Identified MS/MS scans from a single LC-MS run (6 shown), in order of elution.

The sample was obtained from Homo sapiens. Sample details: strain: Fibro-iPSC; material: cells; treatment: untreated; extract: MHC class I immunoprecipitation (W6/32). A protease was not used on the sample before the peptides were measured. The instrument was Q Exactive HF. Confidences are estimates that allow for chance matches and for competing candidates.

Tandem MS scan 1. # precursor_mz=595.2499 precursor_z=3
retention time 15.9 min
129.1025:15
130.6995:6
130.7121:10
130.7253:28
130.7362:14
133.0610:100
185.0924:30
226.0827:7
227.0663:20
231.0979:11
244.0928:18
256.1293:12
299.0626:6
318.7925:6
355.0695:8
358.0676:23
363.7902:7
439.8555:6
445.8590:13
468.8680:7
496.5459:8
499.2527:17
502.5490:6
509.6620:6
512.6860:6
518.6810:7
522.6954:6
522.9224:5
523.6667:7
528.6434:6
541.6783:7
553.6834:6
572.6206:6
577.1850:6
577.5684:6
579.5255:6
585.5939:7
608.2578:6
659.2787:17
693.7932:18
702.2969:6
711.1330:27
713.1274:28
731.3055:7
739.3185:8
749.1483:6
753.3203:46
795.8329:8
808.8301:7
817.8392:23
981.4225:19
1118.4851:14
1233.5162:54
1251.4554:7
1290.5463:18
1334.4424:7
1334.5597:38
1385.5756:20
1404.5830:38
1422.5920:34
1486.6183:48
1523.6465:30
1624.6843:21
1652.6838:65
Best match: [Acetyl]-AAAKDTHEDHDTSTEN
Match confidence: almost certain, 99%
Modifications: acetylation on the N-terminus
Calculated mass: 1782.7293 Da
Mass error: -0.8 ppm
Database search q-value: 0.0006
Taxon: Homo sapiens
Annotation:
129.1025:15 [unassigned]
130.6995:6 [unassigned]
130.7121:10 [unassigned]
130.7253:28 [unassigned]
130.7362:14 [unassigned]
133.0610:100 [y1]
185.0924:30 [b2]
226.0827:7 [unassigned]
227.0663:20 [unassigned]
231.0979:11 [internal TE]
244.0928:18 [y2-18]
256.1293:12 [b3]
299.0626:6 [unassigned]
318.7925:6 [unassigned]
355.0695:8 [unassigned]
358.0676:23 [unassigned]
363.7902:7 [unassigned]
439.8555:6 [unassigned]
445.8590:13 [unassigned]
468.8680:7 [unassigned]
496.5459:8 [unassigned]
499.2527:17 [b5]
502.5490:6 [unassigned]
509.6620:6 [unassigned]
512.6860:6 [unassigned]
518.6810:7 [unassigned]
522.6954:6 [unassigned]
522.9224:5 [unassigned]
523.6667:7 [unassigned]
528.6434:6 [unassigned]
541.6783:7 [unassigned]
553.6834:6 [unassigned]
572.6206:6 [unassigned]
577.1850:6 [unassigned]
577.5684:6 [unassigned]
579.5255:6 [unassigned]
585.5939:7 [unassigned]
608.2578:6 [b11-18^2+]
659.2787:17 [b12-17^2+]
693.7932:18 [unassigned]
702.2969:6 [b13-18^2+]
711.1330:27 [unassigned]
713.1274:28 [unassigned]
731.3055:7 [unassigned]
739.3185:8 [unassigned]
749.1483:6 [unassigned]
753.3203:46 [b14-17^2+]
795.8329:8 [unassigned]
808.8301:7 [unassigned]
817.8392:23 [b15-17^2+]
981.4225:19 [b9]
1118.4851:14 [b10]
1233.5162:54 [b11]
1251.4554:7 [unassigned]
1290.5463:18 [unassigned]
1334.4424:7 [unassigned]
1334.5597:38 [b12]
1385.5756:20 [unassigned]
1404.5830:38 [b13-17]
1422.5920:34 [unassigned]
1486.6183:48 [unassigned]
1523.6465:30 [unassigned]
1624.6843:21 [unassigned]
1652.6838:65 [y15-18]

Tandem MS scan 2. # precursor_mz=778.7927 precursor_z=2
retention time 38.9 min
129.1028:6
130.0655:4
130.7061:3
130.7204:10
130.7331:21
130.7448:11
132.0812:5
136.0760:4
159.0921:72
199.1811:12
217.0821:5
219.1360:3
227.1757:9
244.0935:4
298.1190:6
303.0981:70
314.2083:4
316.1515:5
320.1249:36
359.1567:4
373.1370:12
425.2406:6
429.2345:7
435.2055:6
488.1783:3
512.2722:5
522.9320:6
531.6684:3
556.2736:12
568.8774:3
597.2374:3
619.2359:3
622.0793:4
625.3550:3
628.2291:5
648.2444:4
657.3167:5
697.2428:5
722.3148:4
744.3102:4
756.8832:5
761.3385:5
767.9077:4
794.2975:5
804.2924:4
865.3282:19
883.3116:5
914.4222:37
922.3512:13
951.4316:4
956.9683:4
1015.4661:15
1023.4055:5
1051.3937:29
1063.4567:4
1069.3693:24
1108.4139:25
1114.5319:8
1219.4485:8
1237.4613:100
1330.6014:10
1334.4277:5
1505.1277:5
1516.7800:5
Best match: APHEDDAEGEGEWD
Match confidence: highly likely, 90%
Modifications: none
Calculated mass: 1555.5699 Da
Mass error: +0.6 ppm
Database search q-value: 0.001
Taxon: Homo sapiens
Annotation:
129.1028:6 [unassigned]
130.0655:4 [unassigned]
130.7061:3 [unassigned]
130.7204:10 [unassigned]
130.7331:21 [unassigned]
130.7448:11 [unassigned]
132.0812:5 [unassigned]
136.0760:4 [unassigned]
159.0921:72 [immonium W]
199.1811:12 [unassigned]
217.0821:5 [unassigned]
219.1360:3 [unassigned]
227.1757:9 [unassigned]
244.0935:4 [internal GEG]
298.1190:6 [unassigned]
303.0981:70 [unassigned]
314.2083:4 [unassigned]
316.1515:5 [unassigned]
320.1249:36 [y2]
359.1567:4 [unassigned]
373.1370:12 [internal DAEG]
425.2406:6 [unassigned]
429.2345:7 [unassigned]
435.2055:6 [b4]
488.1783:3 [y4-18]
512.2722:5 [unassigned]
522.9320:6 [unassigned]
531.6684:3 [unassigned]
556.2736:12 [unassigned]
568.8774:3 [unassigned]
597.2374:3 [unassigned]
619.2359:3 [b12^2+]
622.0793:4 [unassigned]
625.3550:3 [unassigned]
628.2291:5 [unassigned]
648.2444:4 [unassigned]
657.3167:5 [unassigned]
697.2428:5 [unassigned]
722.3148:4 [unassigned]
744.3102:4 [unassigned]
756.8832:5 [unassigned]
761.3385:5 [unassigned]
767.9077:4 [unassigned]
794.2975:5 [unassigned]
804.2924:4 [unassigned]
865.3282:19 [b8]
883.3116:5 [unassigned]
914.4222:37 [unassigned]
922.3512:13 [b9]
951.4316:4 [unassigned]
956.9683:4 [unassigned]
1015.4661:15 [unassigned]
1023.4055:5 [a10]
1051.3937:29 [b10]
1063.4567:4 [unassigned]
1069.3693:24 [unassigned]
1108.4139:25 [b11]
1114.5319:8 [unassigned]
1219.4485:8 [b12-18]
1237.4613:100 [b12]
1330.6014:10 [unassigned]
1334.4277:5 [unassigned]
1505.1277:5 [unassigned]
1516.7800:5 [unassigned]

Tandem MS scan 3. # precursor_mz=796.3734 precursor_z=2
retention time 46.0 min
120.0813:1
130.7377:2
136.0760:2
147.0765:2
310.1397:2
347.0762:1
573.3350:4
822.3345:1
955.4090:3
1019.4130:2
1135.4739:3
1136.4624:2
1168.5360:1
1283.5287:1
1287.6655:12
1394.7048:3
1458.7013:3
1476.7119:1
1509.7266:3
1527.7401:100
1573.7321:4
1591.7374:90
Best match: [Acetyl]-M[Oxidation]DSEVQRDGRILD
Match confidence: highly likely, 90%
Modifications: acetylation on the N-terminus and oxidation on M1
Calculated mass: 1590.7308 Da
Mass error: +0.9 ppm
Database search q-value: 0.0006
Taxon: Homo sapiens
Annotation:
120.0813:1 [unassigned]
130.7377:2 [unassigned]
136.0760:2 [unassigned]
147.0765:2 [unassigned]
310.1397:2 [unassigned]
347.0762:1 [unassigned]
573.3350:4 [y5]
822.3345:1 [unassigned]
955.4090:3 [b8-64]
1019.4130:2 [b8]
1135.4739:3 [unassigned]
1136.4624:2 [unassigned]
1168.5360:1 [b10-64]
1283.5287:1 [unassigned]
1287.6655:12 [y11]
1394.7048:3 [b12-64]
1458.7013:3 [b12]
1476.7119:1 [unassigned]
1509.7266:3 [unassigned]
1527.7401:100 [unassigned]
1573.7321:4 [unassigned]
1591.7374:90 [parent]

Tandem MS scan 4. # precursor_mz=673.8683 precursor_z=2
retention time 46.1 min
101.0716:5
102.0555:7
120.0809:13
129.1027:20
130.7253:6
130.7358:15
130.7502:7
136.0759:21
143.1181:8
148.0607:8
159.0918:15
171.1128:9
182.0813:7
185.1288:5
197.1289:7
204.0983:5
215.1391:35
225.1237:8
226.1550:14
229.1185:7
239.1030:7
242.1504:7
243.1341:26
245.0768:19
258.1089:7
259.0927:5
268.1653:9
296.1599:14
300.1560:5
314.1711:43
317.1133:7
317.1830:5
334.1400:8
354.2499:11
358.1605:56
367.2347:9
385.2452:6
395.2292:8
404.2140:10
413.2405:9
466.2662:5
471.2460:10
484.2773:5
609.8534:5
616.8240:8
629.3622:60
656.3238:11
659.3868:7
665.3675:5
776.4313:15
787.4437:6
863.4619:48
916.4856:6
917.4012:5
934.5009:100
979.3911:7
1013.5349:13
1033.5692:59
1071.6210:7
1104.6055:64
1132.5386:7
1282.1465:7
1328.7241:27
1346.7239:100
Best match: ELAVASFPKKQE
Match confidence: almost certain, 99%
Modifications: none
Calculated mass: 1345.7242 Da
Mass error: -1.6 ppm
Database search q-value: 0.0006
Taxon: Homo sapiens
Annotation:
101.0716:5 [immonium Q]
102.0555:7 [a1]
120.0809:13 [immonium F]
129.1027:20 [unassigned]
130.7253:6 [unassigned]
130.7358:15 [unassigned]
130.7502:7 [unassigned]
136.0759:21 [unassigned]
143.1181:8 [internal AV-28]
148.0607:8 [y1]
159.0918:15 [unassigned]
171.1128:9 [internal AV]
182.0813:7 [unassigned]
185.1288:5 [internal LA]
197.1289:7 [unassigned]
204.0983:5 [unassigned]
215.1391:35 [a2]
225.1237:8 [b2-18]
226.1550:14 [internal PK]
229.1185:7 [unassigned]
239.1030:7 [unassigned]
242.1504:7 [internal AVA]
243.1341:26 [b2]
245.0768:19 [unassigned]
258.1089:7 [y2-18]
259.0927:5 [y2-17]
268.1653:9 [unassigned]
296.1599:14 [b3-18]
300.1560:5 [unassigned]
314.1711:43 [b3]
317.1133:7 [unassigned]
317.1830:5 [unassigned]
334.1400:8 [unassigned]
354.2499:11 [internal PKK]
358.1605:56 [unassigned]
367.2347:9 [unassigned]
385.2452:6 [a4]
395.2292:8 [b4-18]
404.2140:10 [y3]
413.2405:9 [b4]
466.2662:5 [b5-18]
471.2460:10 [unassigned]
484.2773:5 [b5]
609.8534:5 [unassigned]
616.8240:8 [unassigned]
629.3622:60 [y5]
656.3238:11 [unassigned]
659.3868:7 [unassigned]
665.3675:5 [unassigned]
776.4313:15 [y6]
787.4437:6 [unassigned]
863.4619:48 [y7]
916.4856:6 [y8-18]
917.4012:5 [unassigned]
934.5009:100 [y8]
979.3911:7 [unassigned]
1013.5349:13 [unassigned]
1033.5692:59 [y9]
1071.6210:7 [b10]
1104.6055:64 [y10]
1132.5386:7 [unassigned]
1282.1465:7 [unassigned]
1328.7241:27 [unassigned]
1346.7239:100 [unassigned]

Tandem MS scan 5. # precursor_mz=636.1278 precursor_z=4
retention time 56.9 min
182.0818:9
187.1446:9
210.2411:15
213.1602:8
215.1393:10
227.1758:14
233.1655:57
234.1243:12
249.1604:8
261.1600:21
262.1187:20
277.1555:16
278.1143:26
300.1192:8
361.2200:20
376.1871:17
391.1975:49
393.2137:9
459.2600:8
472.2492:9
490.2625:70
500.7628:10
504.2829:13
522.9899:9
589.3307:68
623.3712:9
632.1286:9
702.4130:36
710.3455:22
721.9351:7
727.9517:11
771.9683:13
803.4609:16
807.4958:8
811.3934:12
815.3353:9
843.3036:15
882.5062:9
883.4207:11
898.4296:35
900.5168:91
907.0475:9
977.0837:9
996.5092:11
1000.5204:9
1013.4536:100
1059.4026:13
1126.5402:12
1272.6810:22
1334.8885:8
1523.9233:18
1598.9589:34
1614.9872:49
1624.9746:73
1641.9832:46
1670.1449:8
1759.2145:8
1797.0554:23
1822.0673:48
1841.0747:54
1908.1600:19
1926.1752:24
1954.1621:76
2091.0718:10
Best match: LIVRYTRKVPQVSTPTLVEVSR
Match confidence: highly likely, 90%
Modifications: none
Calculated mass: 2540.4802 Da
Mass error: +0.7 ppm
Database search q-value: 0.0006
Taxon: Bos taurus
Annotation:
182.0818:9 [unassigned]
187.1446:9 [unassigned]
210.2411:15 [unassigned]
213.1602:8 [unassigned]
215.1393:10 [unassigned]
227.1758:14 [b2]
233.1655:57 [b4-17^2+]
234.1243:12 [unassigned]
249.1604:8 [unassigned]
261.1600:21 [unassigned]
262.1187:20 [unassigned]
277.1555:16 [unassigned]
278.1143:26 [unassigned]
300.1192:8 [unassigned]
361.2200:20 [y3]
376.1871:17 [unassigned]
391.1975:49 [unassigned]
393.2137:9 [unassigned]
459.2600:8 [unassigned]
472.2492:9 [y4-18]
490.2625:70 [y4]
500.7628:10 [unassigned]
504.2829:13 [unassigned]
522.9899:9 [unassigned]
589.3307:68 [y5]
623.3712:9 [unassigned]
632.1286:9 [unassigned]
702.4130:36 [y6]
710.3455:22 [unassigned]
721.9351:7 [unassigned]
727.9517:11 [unassigned]
771.9683:13 [unassigned]
803.4609:16 [y7]
807.4958:8 [unassigned]
811.3934:12 [unassigned]
815.3353:9 [unassigned]
843.3036:15 [unassigned]
882.5062:9 [y8-18]
883.4207:11 [unassigned]
898.4296:35 [unassigned]
900.5168:91 [y8]
907.0475:9 [unassigned]
977.0837:9 [b17^2+]
996.5092:11 [unassigned]
1000.5204:9 [unassigned]
1013.4536:100 [unassigned]
1059.4026:13 [unassigned]
1126.5402:12 [unassigned]
1272.6810:22 [unassigned]
1334.8885:8 [unassigned]
1523.9233:18 [unassigned]
1598.9589:34 [unassigned]
1614.9872:49 [unassigned]
1624.9746:73 [unassigned]
1641.9832:46 [b14]
1670.1449:8 [unassigned]
1759.2145:8 [unassigned]
1797.0554:23 [unassigned]
1822.0673:48 [b16-18]
1841.0747:54 [unassigned]
1908.1600:19 [unassigned]
1926.1752:24 [unassigned]
1954.1621:76 [unassigned]
2091.0718:10 [unassigned]

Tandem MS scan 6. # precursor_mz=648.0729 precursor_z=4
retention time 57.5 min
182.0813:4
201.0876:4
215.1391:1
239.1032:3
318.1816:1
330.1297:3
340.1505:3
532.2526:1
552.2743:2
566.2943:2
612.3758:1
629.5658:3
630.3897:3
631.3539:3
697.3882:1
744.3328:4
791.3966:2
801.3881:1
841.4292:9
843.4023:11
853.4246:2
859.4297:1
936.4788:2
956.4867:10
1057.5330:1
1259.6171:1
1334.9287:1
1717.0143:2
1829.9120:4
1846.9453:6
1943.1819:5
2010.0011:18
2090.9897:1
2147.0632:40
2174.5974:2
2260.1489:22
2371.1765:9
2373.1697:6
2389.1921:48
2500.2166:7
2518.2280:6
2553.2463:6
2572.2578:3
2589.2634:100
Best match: AEELHYPLGERRSDYDREALLG
Match confidence: highly likely, 90%
Modifications: none
Calculated mass: 2588.2619 Da
Mass error: +0.2 ppm
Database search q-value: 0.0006
Taxon: Homo sapiens
Annotation:
182.0813:4 [unassigned]
201.0876:4 [b2]
215.1391:1 [unassigned]
239.1032:3 [unassigned]
318.1816:1 [unassigned]
330.1297:3 [b3]
340.1505:3 [unassigned]
532.2526:1 [unassigned]
552.2743:2 [unassigned]
566.2943:2 [unassigned]
612.3758:1 [unassigned]
629.5658:3 [unassigned]
630.3897:3 [unassigned]
631.3539:3 [unassigned]
697.3882:1 [unassigned]
744.3328:4 [unassigned]
791.3966:2 [unassigned]
801.3881:1 [unassigned]
841.4292:9 [unassigned]
843.4023:11 [unassigned]
853.4246:2 [unassigned]
859.4297:1 [unassigned]
936.4788:2 [y8]
956.4867:10 [unassigned]
1057.5330:1 [unassigned]
1259.6171:1 [y21^2+]
1334.9287:1 [unassigned]
1717.0143:2 [unassigned]
1829.9120:4 [y16-17]
1846.9453:6 [y16]
1943.1819:5 [unassigned]
2010.0011:18 [y17]
2090.9897:1 [unassigned]
2147.0632:40 [y18]
2174.5974:2 [unassigned]
2260.1489:22 [y19]
2371.1765:9 [y20-18]
2373.1697:6 [unassigned]
2389.1921:48 [y20]
2500.2166:7 [y21-18]
2518.2280:6 [y21]
2553.2463:6 [unassigned]
2572.2578:3 [unassigned]
2589.2634:100 [parent]